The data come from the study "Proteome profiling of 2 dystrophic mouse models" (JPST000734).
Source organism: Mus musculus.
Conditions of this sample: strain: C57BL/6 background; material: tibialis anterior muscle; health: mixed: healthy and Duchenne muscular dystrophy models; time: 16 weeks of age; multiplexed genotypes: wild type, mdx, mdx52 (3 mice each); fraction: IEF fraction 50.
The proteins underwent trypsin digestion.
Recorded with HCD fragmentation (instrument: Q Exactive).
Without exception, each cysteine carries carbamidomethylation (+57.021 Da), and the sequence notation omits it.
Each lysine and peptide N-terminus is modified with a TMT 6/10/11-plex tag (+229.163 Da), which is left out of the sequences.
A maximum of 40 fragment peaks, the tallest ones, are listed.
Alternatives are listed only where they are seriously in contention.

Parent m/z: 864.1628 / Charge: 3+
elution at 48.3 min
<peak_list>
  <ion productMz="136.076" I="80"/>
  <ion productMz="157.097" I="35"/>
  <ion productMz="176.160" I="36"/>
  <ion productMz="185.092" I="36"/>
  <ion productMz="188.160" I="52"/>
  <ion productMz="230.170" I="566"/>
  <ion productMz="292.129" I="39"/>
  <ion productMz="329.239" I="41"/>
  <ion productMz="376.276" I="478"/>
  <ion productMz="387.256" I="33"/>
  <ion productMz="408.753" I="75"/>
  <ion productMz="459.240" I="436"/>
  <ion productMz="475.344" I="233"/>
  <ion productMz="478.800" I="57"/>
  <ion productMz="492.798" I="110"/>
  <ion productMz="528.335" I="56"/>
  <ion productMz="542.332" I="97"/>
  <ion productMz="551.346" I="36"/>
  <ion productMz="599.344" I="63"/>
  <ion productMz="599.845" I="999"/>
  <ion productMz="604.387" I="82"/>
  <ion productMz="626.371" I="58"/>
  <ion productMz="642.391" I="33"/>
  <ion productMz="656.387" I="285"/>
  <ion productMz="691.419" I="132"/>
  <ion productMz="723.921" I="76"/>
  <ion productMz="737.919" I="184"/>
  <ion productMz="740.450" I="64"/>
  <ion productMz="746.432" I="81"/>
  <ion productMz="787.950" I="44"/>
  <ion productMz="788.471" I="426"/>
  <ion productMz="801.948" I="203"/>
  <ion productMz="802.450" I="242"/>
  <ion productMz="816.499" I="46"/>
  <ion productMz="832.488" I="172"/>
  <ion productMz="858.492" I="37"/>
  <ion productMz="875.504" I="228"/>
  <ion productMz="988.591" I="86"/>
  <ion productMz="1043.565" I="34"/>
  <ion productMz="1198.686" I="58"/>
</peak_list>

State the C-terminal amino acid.
Lysine, symbol K.

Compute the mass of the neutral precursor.
M = (m/z − 1.00728) × 3 = 2589.467 Da.

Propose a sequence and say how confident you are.
GGDKPAVDLYQLSPSEVK, 99%

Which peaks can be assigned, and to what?
376.28 y1
475.34 y2
604.39 y3
691.42 y4
788.47 y5
875.50 y6
988.59 y7
459.24 b3
816.50 b4
408.75 b4(2+)
492.80 b6(2+)
542.33 b7(2+)
1198.69 b8
599.85 b8(2+)
656.39 b9(2+)
737.92 b10(2+)
801.95 b11(2+)
858.49 b12(2+)
157.10 int SP-28
185.09 int SP
292.13 int YQ
136.08 imm Y
230.17 whole tag
802.45 b11(2+) 13C

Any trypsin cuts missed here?
There are none.

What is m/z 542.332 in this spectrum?
m/z 542.332 corresponds to b7(2+), i.e. the first 7 residues (GGDKPAV), charge 2+.

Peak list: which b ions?
b3, b4, b6, b7, b8, b9, b10, b11 and b12.